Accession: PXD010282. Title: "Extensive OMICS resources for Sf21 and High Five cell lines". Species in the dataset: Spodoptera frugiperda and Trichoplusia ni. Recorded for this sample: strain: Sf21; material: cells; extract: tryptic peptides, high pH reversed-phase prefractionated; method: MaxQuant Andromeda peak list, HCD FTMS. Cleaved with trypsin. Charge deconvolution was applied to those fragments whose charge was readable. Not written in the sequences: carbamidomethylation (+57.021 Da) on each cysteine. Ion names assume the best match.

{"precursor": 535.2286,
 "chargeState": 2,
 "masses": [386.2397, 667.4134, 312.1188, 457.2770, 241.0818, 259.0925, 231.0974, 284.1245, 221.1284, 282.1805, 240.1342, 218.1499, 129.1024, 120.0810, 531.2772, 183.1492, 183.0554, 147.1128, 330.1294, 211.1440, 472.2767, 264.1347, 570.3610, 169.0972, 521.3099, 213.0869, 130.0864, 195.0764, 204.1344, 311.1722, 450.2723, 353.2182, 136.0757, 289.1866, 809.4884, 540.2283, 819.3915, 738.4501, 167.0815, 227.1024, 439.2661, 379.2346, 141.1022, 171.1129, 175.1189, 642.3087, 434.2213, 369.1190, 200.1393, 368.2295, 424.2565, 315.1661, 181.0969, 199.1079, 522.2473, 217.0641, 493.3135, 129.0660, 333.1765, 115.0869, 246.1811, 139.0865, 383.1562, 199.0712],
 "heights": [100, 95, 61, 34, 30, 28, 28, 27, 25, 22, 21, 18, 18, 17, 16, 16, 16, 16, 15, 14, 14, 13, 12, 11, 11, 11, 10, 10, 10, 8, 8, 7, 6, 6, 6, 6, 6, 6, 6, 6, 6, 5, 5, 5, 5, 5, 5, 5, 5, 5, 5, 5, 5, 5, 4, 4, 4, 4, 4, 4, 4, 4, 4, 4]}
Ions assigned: imm(F) at 120.08; y1-H2O at 129.10; y1-NH3 at 130.09; y1 at 147.11; b2-CH4SO at 199.07; y2 at 204.13; y3-H2O at 315.17; y3 at 333.18; y4 at 434.22; y5 at 531.28; y6-H2O at 642.31
Call: M(ox)DFEPTEGK [0.90]
Modifications: oxidation on M1
Calculated monoisotopic mass: 1068.4434 Da
Precursor mass error: -0.7 ppm
Share of listed intensity explained: 12%
Cleavages seen: 5 of 8
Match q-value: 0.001
Measured neutral mass: 1068.443 Da
Order taken from the database: M1-E4